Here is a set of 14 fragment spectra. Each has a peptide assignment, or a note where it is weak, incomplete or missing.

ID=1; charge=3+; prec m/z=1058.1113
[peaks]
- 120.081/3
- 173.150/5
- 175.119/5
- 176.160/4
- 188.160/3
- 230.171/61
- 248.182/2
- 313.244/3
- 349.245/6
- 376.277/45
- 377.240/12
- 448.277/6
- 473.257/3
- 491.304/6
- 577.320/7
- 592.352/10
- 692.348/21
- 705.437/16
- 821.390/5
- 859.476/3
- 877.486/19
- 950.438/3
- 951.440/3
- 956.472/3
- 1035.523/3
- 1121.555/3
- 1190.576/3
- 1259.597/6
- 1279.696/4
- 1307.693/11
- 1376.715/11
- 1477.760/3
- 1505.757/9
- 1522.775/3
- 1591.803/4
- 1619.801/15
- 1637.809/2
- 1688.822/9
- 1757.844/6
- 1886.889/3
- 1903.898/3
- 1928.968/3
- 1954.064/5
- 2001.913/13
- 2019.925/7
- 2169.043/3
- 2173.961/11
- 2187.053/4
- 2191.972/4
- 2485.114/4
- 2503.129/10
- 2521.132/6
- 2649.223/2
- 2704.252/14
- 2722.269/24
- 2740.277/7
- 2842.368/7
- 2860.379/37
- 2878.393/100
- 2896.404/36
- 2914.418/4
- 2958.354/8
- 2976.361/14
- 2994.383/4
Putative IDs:
1. (+229.16)-FAEDEEK(+229.16)S(+79.97)ENS(+79.97)S(+79.97)EDGDITDK(+229.16), 98%
Mods: a TMT 6/10/11-plex tag on the N-terminus, a TMT 6/10/11-plex tag on K7, phosphorylation on S8, phosphorylation on S11, phosphorylation on S12 and a TMT 6/10/11-plex tag on K20
Marked peaks:
120.081  imm F
230.171  intact tag
349.245  a1
376.277  y1
377.240  b1
448.277  b2
491.304  y2
577.320  b3
592.352  y3
692.348  b4
705.437  y4
821.390  b5
859.476  y6-H2O
877.486  y6
950.438  b6
951.440  b6 13C
1121.555  y8
1190.576  y9-H3PO4
1279.696  a7
1307.693  b7
1376.715  b8-H3PO4
1505.757  b9-H3PO4
1619.801  b10-H3PO4

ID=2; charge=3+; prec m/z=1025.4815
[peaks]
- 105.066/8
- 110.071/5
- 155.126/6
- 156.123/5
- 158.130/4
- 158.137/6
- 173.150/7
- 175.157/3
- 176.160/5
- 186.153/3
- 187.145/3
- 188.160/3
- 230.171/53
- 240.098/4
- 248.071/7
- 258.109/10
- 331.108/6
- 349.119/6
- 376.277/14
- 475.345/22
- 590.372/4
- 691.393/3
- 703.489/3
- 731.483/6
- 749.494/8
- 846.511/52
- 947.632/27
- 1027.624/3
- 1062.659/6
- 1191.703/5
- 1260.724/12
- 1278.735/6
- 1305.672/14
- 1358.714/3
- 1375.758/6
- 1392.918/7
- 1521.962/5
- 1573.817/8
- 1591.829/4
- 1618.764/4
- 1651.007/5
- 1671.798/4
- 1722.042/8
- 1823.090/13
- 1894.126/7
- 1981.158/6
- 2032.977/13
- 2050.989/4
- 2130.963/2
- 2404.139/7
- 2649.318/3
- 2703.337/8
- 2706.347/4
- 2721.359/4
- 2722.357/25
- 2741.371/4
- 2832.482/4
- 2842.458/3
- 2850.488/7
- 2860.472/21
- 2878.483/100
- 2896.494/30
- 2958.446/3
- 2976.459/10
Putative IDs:
1. (+229.16)-SGK(+229.16)N(+0.98)S(+79.97)QEDSEDS(+79.97)EDK(+229.16)DVK(+229.16), 90%
Mods: a TMT 6/10/11-plex tag on the N-terminus, a TMT 6/10/11-plex tag on K3, deamidation on N4, phosphorylation on S5, phosphorylation on S12, a TMT 6/10/11-plex tag on K15 and a TMT 6/10/11-plex tag on K18
Marked peaks:
230.171  intact tag
376.277  y1
475.345  y2
590.372  y3
703.489  a3
731.483  b3
846.511  b4
947.632  y4
1062.659  y5
1191.703  y6
1260.724  y7-H3PO4
1375.758  y8-H3PO4
1591.829  y10-H3PO4
1618.764  b11-H3PO4
1671.798  y10-H2O
2130.963  y14-H3PO4

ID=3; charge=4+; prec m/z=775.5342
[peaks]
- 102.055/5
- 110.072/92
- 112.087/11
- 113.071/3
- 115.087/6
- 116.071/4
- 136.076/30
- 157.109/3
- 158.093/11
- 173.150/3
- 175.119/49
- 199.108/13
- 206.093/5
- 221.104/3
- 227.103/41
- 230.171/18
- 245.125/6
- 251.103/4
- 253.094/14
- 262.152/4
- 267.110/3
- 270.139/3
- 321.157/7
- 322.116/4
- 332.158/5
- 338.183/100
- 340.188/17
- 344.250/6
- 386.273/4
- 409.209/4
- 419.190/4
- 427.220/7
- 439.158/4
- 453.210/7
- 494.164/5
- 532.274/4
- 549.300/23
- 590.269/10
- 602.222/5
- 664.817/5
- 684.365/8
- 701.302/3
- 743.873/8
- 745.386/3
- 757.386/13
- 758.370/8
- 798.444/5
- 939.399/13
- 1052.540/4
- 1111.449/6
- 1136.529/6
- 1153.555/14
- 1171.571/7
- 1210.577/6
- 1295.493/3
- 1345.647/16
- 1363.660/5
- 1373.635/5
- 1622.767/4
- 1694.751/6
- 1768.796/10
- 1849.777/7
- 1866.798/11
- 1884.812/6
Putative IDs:
1. (+229.16)-RNS(+79.97)DRSEDGY(+79.97)HS(+79.97)DGDYGEHDYR, 60%
2. (+229.16)-RNSDRS(+79.97)EDGY(+79.97)HS(+79.97)DGDYGEHDYR, 15%
3. (+229.16)-RNS(+79.97)DRS(+79.97)EDGYHS(+79.97)DGDYGEHDYR, 10%
Same sequence; the site is what is uncertain.
Marked peaks (best match):
102.055  imm E
110.072  imm H
112.087  imm R-NH3
136.076  imm Y
157.109  y1-H2O
158.093  y1-NH3
175.119  y1
230.171  intact tag
253.094  internal HD
267.110  internal EH
321.157  y2-NH3
338.183  y2
386.273  b1
439.158  internal GEHD
453.210  y3
590.269  y4
684.365  b4-H3PO4
701.302  y5-H2O
939.399  y7
1111.449  y9
1171.571  b8-H3PO4
1295.493  y11-H3PO4

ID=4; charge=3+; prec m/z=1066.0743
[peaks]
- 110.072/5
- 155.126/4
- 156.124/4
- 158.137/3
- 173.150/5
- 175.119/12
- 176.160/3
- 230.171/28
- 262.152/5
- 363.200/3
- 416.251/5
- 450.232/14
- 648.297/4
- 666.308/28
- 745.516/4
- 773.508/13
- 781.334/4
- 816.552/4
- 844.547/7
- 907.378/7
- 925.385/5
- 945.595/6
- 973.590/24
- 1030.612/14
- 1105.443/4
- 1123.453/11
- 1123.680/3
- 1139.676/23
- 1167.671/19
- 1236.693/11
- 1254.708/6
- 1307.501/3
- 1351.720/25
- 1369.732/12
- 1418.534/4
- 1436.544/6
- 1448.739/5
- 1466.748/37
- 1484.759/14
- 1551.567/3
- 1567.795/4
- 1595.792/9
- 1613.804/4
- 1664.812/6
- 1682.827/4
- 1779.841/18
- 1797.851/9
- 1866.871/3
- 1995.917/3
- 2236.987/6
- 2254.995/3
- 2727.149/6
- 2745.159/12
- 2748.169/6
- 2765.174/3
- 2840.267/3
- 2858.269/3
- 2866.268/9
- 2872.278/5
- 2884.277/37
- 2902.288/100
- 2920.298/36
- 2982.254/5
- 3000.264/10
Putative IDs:
1. (+229.16)-WK(+229.16)AEGHSDDES(+79.97)DS(+79.97)EGS(+79.97)DSESTSR, 90%
Mods: a TMT 6/10/11-plex tag on the N-terminus, a TMT 6/10/11-plex tag on K2, phosphorylation on S11, phosphorylation on S13 and phosphorylation on S16
Marked peaks:
110.072  imm H
175.119  y1
230.171  intact tag
262.152  y2
363.200  y3
416.251  b1
450.232  y4
648.297  y6-H2O
666.308  y6
745.516  a2
773.508  b2
781.334  y7
816.552  a3
844.547  b3
907.378  y9-H3PO4
945.595  a4
973.590  b4
1030.612  b5
1139.676  a6
1167.671  b6
1236.693  b7-H2O
1254.708  b7
1351.720  b8-H2O
1369.732  b8
1466.748  b9-H2O
1484.759  b9
1595.792  b10-H2O
1613.804  b10
1682.827  b11-H3PO4
1797.851  b12-H3PO4

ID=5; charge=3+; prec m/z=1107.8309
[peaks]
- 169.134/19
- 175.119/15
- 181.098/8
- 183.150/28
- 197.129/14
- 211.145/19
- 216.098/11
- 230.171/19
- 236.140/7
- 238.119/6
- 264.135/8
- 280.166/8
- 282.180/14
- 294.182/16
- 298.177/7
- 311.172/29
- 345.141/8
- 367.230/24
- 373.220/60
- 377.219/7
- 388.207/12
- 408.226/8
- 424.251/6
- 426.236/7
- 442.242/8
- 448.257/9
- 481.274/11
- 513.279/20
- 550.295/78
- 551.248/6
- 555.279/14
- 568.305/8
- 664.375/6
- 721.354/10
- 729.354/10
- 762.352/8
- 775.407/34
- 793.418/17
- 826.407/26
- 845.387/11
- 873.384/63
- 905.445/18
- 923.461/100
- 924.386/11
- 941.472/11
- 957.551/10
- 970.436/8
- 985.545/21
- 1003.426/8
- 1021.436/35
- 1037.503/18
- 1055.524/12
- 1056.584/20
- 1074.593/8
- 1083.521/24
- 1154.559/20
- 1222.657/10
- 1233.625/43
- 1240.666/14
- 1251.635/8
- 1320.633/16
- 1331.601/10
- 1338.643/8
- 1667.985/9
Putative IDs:
1. (+229.16)-HGGS(+79.97)PQPLATT(+79.97)PLSQEPVNPPSEAS(+79.97)PTR, 75%
2. (+229.16)-HGGS(+79.97)PQPLATTPLS(+79.97)QEPVNPPSEAS(+79.97)PTR, 15%
3. (+229.16)-HGGS(+79.97)PQPLAT(+79.97)TPLSQEPVNPPSEAS(+79.97)PTR, 10%
Same sequence; the site is what is uncertain.
Marked peaks (best match):
169.134  internal PV-CO
175.119  y1
183.150  internal PL-CO
197.129  internal PV
211.145  internal PL
216.098  internal SQ
230.171  intact tag
280.166  internal PLS-H2O
282.180  internal PLA
298.177  internal PLS
311.172  internal PVN
345.141  internal SQE
367.230  b1
373.220  y3
388.207  b6-H3PO4++
408.226  internal PVNP
424.251  b2
426.236  internal PLSQ
442.242  y4-H3PO4
481.274  b3
513.279  y5-H3PO4
550.295  b4-H3PO4
555.279  internal PLSQE
729.354  y7-H3PO4
775.407  b6-H3PO4
826.407  y8-H3PO4
845.387  a6
873.384  b6
923.461  y9-H3PO4
924.386  y8
970.436  b7
985.545  b8-H3PO4
1003.426  y9-H2O
1021.436  y9
1037.503  y10-H3PO4
1055.524  a8
1056.584  b9-H3PO4
1083.521  b8
1154.559  b9
1233.625  y12-H3PO4
1331.601  y12
1338.643  b11-H3PO4

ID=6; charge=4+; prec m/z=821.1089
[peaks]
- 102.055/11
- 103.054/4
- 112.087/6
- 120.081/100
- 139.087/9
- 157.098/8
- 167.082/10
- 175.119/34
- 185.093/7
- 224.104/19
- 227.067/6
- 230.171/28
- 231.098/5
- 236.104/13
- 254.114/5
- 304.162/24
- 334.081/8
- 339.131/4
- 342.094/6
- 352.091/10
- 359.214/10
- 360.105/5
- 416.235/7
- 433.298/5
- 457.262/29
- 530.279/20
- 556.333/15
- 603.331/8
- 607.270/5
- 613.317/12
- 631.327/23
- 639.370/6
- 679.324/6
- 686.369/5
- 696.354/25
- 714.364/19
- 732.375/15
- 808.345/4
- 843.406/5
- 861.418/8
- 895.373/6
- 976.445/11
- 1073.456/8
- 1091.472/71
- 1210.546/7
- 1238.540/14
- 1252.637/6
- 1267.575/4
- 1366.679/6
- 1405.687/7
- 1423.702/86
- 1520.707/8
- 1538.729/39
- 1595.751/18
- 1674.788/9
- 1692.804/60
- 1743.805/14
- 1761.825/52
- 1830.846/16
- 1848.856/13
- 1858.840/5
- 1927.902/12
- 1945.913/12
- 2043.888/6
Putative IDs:
1. (+229.16)-EGNTTEDDFPSS(+79.97)PGN(+0.98)GNK(+229.16)SSNSSEER, 90%
Mods: a TMT 6/10/11-plex tag on the N-terminus, phosphorylation on S12, deamidation on N15 and a TMT 6/10/11-plex tag on K18
Marked peaks:
102.055  imm E
112.087  imm R-NH3
120.081  imm F
157.098  internal PS-CO
167.082  internal PS-H2O
175.119  y1
185.093  internal PS
230.171  intact tag
231.098  internal TE
304.162  y2
334.081  internal PSS(+79.97)-H2O
342.094  internal EDD-H2O
352.091  internal PSS(+79.97)
359.214  b1
360.105  internal EDD
416.235  b2
530.279  b3
603.331  a4
607.270  y5
613.317  b4-H2O
631.327  b4
714.364  b5-H2O
732.375  b5
808.345  y7
843.406  b6-H2O
861.418  b6
895.373  y8
976.445  b7
1073.456  b8-H2O
1091.472  b8
1210.546  a9
1238.540  b9
1252.637  y9
1366.679  y10
1405.687  y11-H2O
1423.702  y11
1520.707  y12-H2O
1538.729  y12
1595.751  y13
1674.788  y14-H2O
1692.804  y14
1761.825  y15-H3PO4
1848.856  y16-H3PO4
1945.913  y17-H3PO4
2043.888  y17

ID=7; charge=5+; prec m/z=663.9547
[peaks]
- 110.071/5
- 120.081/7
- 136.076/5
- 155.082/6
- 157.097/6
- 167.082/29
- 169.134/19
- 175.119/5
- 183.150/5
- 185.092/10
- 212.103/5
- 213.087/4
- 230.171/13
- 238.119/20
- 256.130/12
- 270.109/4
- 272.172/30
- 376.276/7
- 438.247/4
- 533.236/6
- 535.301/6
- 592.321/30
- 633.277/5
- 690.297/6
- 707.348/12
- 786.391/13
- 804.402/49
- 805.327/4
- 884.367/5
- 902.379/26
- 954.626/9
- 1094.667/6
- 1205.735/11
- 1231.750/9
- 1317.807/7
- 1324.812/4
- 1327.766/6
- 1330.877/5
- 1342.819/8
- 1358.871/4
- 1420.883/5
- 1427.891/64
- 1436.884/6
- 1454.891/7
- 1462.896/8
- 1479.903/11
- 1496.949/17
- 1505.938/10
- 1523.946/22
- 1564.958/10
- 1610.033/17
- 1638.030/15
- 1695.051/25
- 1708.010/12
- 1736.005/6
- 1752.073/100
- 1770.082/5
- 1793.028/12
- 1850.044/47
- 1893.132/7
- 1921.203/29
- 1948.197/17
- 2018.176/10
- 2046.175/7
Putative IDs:
1. (+229.16)-NK(+229.16)PRPPPLS(+79.97)PLGGPVPSALPN(+0.98)GPPS(+79.97)PR, 90%
Mods: a TMT 6/10/11-plex tag on the N-terminus, a TMT 6/10/11-plex tag on K2, phosphorylation on S9, deamidation on N21 and phosphorylation on S25
Marked peaks:
155.082  internal GP
157.097  internal PS-CO
167.082  internal PS-H2O
175.119  y1
185.092  internal PS
212.103  internal GGP
213.087  internal PN(+0.98)
230.171  intact tag
238.119  internal PSA-H2O
256.130  internal PSA
270.109  internal PN(+0.98)G
272.172  y2
438.247  y4-H3PO4
535.301  y5-H3PO4
592.321  y6-H3PO4
633.277  y5
690.297  y6
707.348  y7-H3PO4
804.402  y8-H3PO4
805.327  y7
884.367  y8-H2O
902.379  y8
954.626  b4
1330.877  a8
1358.871  b8
1427.891  b9-H3PO4
1638.030  b11-H3PO4
1695.051  b12-H3PO4
1708.010  a11
1736.005  b11
1752.073  b13-H3PO4
1793.028  b12
1850.044  b13
1948.197  b15-H3PO4
2018.176  a15
2046.175  b15

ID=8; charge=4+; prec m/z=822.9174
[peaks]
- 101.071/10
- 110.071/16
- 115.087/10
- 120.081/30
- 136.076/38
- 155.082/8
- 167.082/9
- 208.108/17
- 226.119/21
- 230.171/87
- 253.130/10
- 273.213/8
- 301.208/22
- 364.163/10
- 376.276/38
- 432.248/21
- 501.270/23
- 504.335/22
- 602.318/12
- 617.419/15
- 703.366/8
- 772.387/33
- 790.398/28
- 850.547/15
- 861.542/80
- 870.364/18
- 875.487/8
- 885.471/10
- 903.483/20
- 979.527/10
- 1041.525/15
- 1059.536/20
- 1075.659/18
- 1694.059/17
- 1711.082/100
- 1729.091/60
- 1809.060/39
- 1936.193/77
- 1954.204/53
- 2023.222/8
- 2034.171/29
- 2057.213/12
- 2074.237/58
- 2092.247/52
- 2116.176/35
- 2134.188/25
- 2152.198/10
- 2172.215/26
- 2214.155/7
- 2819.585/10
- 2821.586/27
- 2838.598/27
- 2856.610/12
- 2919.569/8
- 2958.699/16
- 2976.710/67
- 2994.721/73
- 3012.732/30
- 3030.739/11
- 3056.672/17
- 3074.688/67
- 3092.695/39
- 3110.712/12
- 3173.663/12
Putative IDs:
1. (+229.16)-AMS(+79.97)TTSISS(+79.97)PQPGK(+229.16)LRS(+79.97)PFLQK(+229.16), 65%
2. (+229.16)-AMS(+79.97)TTSIS(+79.97)SPQPGK(+229.16)LRS(+79.97)PFLQK(+229.16), 10%
3. (+229.16)-AMST(+79.97)TSISS(+79.97)PQPGK(+229.16)LRS(+79.97)PFLQK(+229.16), 10%
Same sequence; the site is what is uncertain.
Marked peaks (best match):
101.071  imm Q
120.081  imm F
230.171  intact tag
273.213  a1
301.208  b1
376.276  y1
432.248  b2
501.270  b3-H3PO4
504.335  y2
602.318  b4-H3PO4
617.419  y3
703.366  b5-H3PO4
790.398  b6-H3PO4
861.542  y5
870.364  b6-H2O
903.483  b7-H3PO4
1711.082  y11-H3PO4
1809.060  y11
1936.193  y13-H3PO4
2034.171  y13

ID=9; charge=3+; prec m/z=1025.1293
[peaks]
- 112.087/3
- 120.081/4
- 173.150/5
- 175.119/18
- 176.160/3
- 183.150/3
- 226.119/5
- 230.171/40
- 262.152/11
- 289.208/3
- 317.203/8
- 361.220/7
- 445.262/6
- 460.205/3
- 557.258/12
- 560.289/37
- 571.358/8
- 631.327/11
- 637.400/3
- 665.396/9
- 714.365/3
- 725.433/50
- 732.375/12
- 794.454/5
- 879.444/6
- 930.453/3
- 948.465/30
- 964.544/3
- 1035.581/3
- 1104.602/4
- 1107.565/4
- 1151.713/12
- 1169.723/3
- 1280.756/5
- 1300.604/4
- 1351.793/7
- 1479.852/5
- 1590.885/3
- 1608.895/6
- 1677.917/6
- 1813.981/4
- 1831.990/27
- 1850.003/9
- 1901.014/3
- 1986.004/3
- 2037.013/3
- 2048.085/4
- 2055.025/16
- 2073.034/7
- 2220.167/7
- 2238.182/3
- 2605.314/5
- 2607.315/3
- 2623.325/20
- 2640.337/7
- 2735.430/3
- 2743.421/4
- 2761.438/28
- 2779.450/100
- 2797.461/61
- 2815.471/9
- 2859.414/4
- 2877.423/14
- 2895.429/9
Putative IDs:
1. (+229.16)-SQDATFS(+79.97)PGS(+79.97)EQAEK(+229.16)S(+79.97)PGPIVSR, 99%
Mods: a TMT 6/10/11-plex tag on the N-terminus, phosphorylation on S7, phosphorylation on S10, a TMT 6/10/11-plex tag on K15 and phosphorylation on S16
Marked peaks:
112.087  imm R-NH3
120.081  imm F
175.119  y1
230.171  intact tag
262.152  y2
289.208  a1
317.203  b1
361.220  y3
445.262  b2
560.289  b3
571.358  y5
631.327  b4
714.365  b5-H2O
725.433  y7
732.375  b5
794.454  y8-H3PO4
879.444  b6
948.465  b7-H3PO4
1151.713  y9-H3PO4
1280.756  y10-H3PO4
1351.793  y11-H3PO4
1479.852  y12-H3PO4
1608.895  y13-H3PO4

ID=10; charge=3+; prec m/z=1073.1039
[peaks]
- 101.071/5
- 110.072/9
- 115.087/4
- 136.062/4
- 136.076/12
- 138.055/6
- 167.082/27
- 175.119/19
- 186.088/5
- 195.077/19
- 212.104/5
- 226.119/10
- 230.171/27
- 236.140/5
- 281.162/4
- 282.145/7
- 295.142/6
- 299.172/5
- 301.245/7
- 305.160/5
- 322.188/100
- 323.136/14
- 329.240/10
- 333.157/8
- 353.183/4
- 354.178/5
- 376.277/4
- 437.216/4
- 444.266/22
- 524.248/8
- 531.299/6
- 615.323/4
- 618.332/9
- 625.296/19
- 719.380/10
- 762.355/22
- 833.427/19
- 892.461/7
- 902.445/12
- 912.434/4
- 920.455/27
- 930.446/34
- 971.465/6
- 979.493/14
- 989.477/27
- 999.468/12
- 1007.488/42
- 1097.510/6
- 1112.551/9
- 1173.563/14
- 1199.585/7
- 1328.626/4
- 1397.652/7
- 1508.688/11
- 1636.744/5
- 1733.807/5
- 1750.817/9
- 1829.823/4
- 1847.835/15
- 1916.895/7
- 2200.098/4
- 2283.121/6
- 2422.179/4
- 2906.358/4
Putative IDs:
1. (+229.16)-VDSSTNSSPS(+79.97)PQQS(+79.97)ESLS(+79.97)PAHTSDFR, 99%
Mods: a TMT 6/10/11-plex tag on the N-terminus, phosphorylation on S10, phosphorylation on S14 and phosphorylation on S18
Marked peaks:
101.071  imm Q
110.072  imm H
175.119  y1
226.119  internal PQ
230.171  intact tag
301.245  a1
305.160  y2-NH3
322.188  y2
329.240  b1
354.178  internal PQQ
437.216  y3
444.266  b2
524.248  y4
531.299  b3
618.332  b4
625.296  y5
719.380  b5
762.355  y6
833.427  b6
892.461  a7
902.445  b7-H2O
912.434  y8-H2O
920.455  b7
930.446  y8
979.493  a8
989.477  b8-H2O
999.468  y9-H3PO4
1007.488  b8
1112.551  y10-H3PO4
1173.563  b10-H3PO4
1199.585  y11-H3PO4
1328.626  y12-H3PO4

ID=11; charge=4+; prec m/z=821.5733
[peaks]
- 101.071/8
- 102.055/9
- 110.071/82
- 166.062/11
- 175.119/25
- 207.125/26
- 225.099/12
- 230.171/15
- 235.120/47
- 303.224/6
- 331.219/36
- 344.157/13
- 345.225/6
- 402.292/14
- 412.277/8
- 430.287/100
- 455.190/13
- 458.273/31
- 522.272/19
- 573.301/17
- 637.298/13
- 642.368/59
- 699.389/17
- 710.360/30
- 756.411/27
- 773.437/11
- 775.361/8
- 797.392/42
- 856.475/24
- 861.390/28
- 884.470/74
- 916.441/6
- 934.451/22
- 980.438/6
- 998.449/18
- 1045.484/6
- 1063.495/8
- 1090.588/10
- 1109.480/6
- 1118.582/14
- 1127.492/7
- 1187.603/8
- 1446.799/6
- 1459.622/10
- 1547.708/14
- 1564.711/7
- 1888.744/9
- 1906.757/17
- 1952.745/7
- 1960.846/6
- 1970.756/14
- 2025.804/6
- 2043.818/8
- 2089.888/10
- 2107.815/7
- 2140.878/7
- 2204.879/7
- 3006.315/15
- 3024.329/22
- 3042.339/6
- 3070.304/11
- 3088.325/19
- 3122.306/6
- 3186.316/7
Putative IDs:
1. (+229.16)-TVPN(+0.98)GGQPHS(+79.97)EDDS(+79.97)SEEEHSHDSM(+15.99)IR, 90%
Mods: a TMT 6/10/11-plex tag on the N-terminus, deamidation on N4, phosphorylation on S10, phosphorylation on S14 and oxidation on M24
Marked peaks:
101.071  imm Q
102.055  imm E
110.071  imm H
175.119  y1
207.125  internal PH-CO
225.099  internal HS
230.171  intact tag
235.120  internal PH
303.224  a1
331.219  b1
402.292  a2
412.277  b2-H2O
430.287  b2
455.190  internal PN(+0.98)GGQ
458.273  y4-CH4SO
522.272  y4
573.301  y5-CH4SO
637.298  y5
642.368  b4
699.389  b5
710.360  y6-CH4SO
756.411  b6
797.392  y7-CH4SO
856.475  a7
861.390  y7
884.470  b7
934.451  y8-CH4SO
980.438  y8-H2O
998.449  y8
1063.495  y9-CH4SO
1090.588  a9
1109.480  y9-H2O
1118.582  b9
1127.492  y9
1187.603  b10-H3PO4

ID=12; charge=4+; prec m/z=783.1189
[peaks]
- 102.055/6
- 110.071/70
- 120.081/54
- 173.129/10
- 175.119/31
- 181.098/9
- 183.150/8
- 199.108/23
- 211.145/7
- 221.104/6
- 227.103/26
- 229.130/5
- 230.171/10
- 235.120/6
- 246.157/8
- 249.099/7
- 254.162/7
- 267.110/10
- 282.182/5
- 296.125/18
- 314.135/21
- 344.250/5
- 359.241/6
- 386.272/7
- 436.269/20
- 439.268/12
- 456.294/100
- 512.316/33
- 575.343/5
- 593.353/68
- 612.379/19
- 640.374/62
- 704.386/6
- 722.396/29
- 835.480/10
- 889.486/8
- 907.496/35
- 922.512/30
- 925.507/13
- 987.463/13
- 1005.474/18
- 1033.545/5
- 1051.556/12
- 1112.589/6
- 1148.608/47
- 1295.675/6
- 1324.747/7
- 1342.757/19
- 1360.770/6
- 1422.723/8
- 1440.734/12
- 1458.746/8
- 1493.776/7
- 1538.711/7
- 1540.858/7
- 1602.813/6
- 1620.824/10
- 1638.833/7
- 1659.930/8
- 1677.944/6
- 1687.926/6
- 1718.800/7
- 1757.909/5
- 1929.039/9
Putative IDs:
1. (+229.16)-RGS(+79.97)QPST(+79.97)PRLS(+79.97)PTFPESIEHPLAR, 75%
2. (+229.16)-RGS(+79.97)QPS(+79.97)TPRLS(+79.97)PTFPESIEHPLAR, 15%
Same sequence; the site is what is uncertain.
Marked peaks (best match):
102.055  imm E
110.071  imm H
120.081  imm F
175.119  y1
181.098  internal PT-H2O
183.150  internal PL-CO
199.108  internal PT
211.145  internal PL
227.103  internal PE
229.130  y2-NH3
230.171  intact tag
235.120  internal HP
246.157  y2
249.099  internal EH-H2O
254.162  internal PR
267.110  internal EH
282.182  internal PLA
296.125  internal PES-H2O
314.135  internal PES
359.241  y3
386.272  b1
439.268  y4-NH3
456.294  y4
512.316  b3-H3PO4
593.353  y5
640.374  b4-H3PO4
704.386  y6-H2O
722.396  y6
835.480  y7
922.512  y8
1005.474  b7-H3PO4
1033.545  y9-H2O
1051.556  y9
1148.608  y10
1295.675  y11
1493.776  y13
1538.711  b11-H3PO4
1929.039  y17-H3PO4

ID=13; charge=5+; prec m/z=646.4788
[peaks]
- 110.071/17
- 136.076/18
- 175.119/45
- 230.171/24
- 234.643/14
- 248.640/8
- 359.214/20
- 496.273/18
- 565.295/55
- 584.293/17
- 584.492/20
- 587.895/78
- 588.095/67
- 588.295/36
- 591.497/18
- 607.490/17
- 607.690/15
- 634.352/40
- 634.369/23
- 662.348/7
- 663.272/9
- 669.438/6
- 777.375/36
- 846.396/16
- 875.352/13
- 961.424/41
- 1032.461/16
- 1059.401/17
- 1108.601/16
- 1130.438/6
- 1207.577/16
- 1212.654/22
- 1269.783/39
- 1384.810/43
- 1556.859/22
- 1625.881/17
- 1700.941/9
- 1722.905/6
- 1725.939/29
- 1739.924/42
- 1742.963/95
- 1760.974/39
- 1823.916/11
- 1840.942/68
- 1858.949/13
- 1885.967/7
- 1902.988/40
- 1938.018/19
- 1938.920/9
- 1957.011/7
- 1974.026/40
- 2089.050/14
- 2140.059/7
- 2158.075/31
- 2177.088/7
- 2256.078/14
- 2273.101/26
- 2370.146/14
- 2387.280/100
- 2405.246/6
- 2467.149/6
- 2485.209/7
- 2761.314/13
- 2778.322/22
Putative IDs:
1. (+229.16)-EHS(+79.97)PDS(+79.97)DAYNS(+79.97)GDDK(+229.16)NEK(+229.16)HR, 99%
Mods: a TMT 6/10/11-plex tag on the N-terminus, phosphorylation on S3, phosphorylation on S6, phosphorylation on S11, a TMT 6/10/11-plex tag on K15 and a TMT 6/10/11-plex tag on K18
Marked peaks:
110.071  imm H
136.076  imm Y
175.119  y1
230.171  intact tag
248.640  b2++
359.214  b1
496.273  b2
565.295  b3-H3PO4
662.348  b4-H3PO4
663.272  b3
669.438  y3
777.375  b5-H3PO4
875.352  b5
1059.401  b7-H3PO4
1130.438  b8-H3PO4
1269.783  y6
1384.810  y7
1556.859  y9
1625.881  y10-H3PO4
1739.924  y11-H3PO4
1902.988  y12-H3PO4
1974.026  y13-H3PO4
2089.050  y14-H3PO4

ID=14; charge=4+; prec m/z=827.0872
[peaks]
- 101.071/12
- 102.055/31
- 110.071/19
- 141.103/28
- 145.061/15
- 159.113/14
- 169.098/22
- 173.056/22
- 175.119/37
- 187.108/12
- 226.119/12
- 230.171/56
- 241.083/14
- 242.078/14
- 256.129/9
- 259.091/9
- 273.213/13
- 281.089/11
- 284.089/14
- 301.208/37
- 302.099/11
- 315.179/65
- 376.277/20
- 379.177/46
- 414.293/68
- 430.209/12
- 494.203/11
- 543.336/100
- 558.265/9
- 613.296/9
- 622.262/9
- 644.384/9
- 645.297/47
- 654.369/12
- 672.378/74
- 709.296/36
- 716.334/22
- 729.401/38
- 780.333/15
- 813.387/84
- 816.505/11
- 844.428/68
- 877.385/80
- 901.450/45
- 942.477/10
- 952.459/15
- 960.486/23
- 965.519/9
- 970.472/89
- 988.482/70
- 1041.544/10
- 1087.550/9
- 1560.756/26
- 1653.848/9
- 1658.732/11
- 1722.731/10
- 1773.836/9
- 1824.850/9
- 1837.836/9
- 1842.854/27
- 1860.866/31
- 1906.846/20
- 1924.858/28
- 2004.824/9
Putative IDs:
1. (+229.16)-ALEEGDGSVSGSS(+79.97)PRS(+79.97)DIS(+79.97)QPASQDGM(+15.99)R, 30%
2. (+229.16)-ALEEGDGSVS(+79.97)GSSPRS(+79.97)DIS(+79.97)QPASQDGM(+15.99)R, 10%
3. (+229.16)-ALEEGDGSVSGS(+79.97)SPRS(+79.97)DIS(+79.97)QPASQDGM(+15.99)R, 10%
4. (+229.16)-ALEEGDGSVS(+79.97)GSS(+79.97)PRSDIS(+79.97)QPASQDGM(+15.99)R, 10%
Same sequence; the site is what is uncertain.
Marked peaks (best match):
101.071  imm Q
102.055  imm E
141.103  internal PA-CO
145.061  internal GS
159.113  internal SV-CO
169.098  internal PA
173.056  internal GD
175.119  y1
187.108  internal SV
226.119  internal QP
230.171  intact tag
241.083  internal EE-H2O
256.129  internal PAS
259.091  internal EE
273.213  a1
281.089  internal IS(+79.97)
284.089  internal EGD-H2O
301.208  b1
302.099  internal EGD
315.179  y3-CH4SO
379.177  y3
414.293  b2
430.209  y4-CH4SO
494.203  y4
543.336  b3
558.265  y5-CH4SO
622.262  y5
644.384  a4
645.297  y6-CH4SO
654.369  b4-H2O
672.378  b4
709.296  y6
716.334  y7-CH4SO
729.401  b5
780.333  y7
813.387  y8-CH4SO
844.428  b6
877.385  y8
901.450  b7
960.486  a8
970.472  b8-H2O
988.482  b8
1087.550  b9
1722.731  y15-H3PO4

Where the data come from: organism=Homo sapiens. The enzyme used for digestion was trypsin. Which instrument? Q Exactive HF-X. Note that fragments of known charge are reported as if singly charged.